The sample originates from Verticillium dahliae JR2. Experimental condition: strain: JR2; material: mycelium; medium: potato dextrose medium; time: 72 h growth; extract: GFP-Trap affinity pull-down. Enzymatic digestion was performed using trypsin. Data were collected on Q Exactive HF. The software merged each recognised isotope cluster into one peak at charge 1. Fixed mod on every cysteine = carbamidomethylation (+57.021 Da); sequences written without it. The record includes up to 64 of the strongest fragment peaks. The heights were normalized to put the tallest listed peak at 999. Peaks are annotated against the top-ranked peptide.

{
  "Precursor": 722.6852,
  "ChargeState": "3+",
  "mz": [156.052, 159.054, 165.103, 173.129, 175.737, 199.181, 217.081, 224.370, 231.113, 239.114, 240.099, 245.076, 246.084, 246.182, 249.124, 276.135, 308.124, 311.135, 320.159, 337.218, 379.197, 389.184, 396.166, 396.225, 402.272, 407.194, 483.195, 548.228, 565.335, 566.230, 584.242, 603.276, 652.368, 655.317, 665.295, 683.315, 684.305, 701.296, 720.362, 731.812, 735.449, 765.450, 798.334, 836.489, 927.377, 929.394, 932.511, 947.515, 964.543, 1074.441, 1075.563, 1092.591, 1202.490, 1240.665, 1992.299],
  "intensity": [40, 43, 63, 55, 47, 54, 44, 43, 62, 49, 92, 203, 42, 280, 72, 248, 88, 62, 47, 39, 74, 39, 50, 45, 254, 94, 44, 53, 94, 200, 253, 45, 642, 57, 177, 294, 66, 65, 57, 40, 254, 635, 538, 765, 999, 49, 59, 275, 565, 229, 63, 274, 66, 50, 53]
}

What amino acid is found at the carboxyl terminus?
That is lysine (K).

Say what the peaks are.
y3²⁺: 173.129
internal DE-CO: 217.081
internal DE: 245.076
y2: 246.182
internal FQ: 276.135
internal SYG: 308.124
internal YGV: 320.159
b5: 396.166
y4: 402.272
internal SYGV: 407.194
b6: 483.195
y5: 565.335
b7-H2O: 566.230
b7: 584.242
y6: 652.368
a8: 655.317
b8-H2O: 665.295
b8: 683.315
b14²⁺: 701.296
y7: 765.450
b9: 798.334
y8: 836.489
b10: 927.377
y9-NH3: 947.515
y9: 964.543
b11: 1074.441
y10-NH3: 1075.563
y10: 1092.591
b12: 1202.490

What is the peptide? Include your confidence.
HGGSGSTVDEFQQAISYGVVK
Confidence: near certain, 99%
Alternatives: none

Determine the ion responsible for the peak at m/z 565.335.
The peak at m/z 565.335 belongs to y5, i.e. the last 5 residues (YGVVK), charge 1+.

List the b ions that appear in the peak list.
b5, b6, b7, b8, b9, b10, b11, b12 and b14.

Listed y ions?
y2, y3, y4, y5, y6, y7, y8, y9 and y10.

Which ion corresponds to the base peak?
The identity of the m/z 927.377 peak is b10: the first 10 residues (HGGSGSTVDE), charge 1+.